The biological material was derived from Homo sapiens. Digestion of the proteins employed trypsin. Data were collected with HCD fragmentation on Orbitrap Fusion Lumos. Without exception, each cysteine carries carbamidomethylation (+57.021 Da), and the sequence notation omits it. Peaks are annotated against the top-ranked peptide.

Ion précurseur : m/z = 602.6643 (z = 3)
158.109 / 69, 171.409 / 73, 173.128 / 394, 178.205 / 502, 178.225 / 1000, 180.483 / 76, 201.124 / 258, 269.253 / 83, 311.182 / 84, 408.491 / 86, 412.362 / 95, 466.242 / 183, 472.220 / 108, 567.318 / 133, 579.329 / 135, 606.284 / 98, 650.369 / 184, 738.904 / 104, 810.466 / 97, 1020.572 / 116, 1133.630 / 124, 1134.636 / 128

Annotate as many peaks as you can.
y4	466.24
y5	579.33
y6	650.37
y8	1020.57
y9	1133.63
y9++	567.32
y12++	738.90
b2	201.12
a2	173.13
y9 13C	1134.64

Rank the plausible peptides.
SLEETIIQK[GG]AISGFR - 99%

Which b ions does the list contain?
b2.

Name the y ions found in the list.
y4, y5, y6, y8, y9 and y12.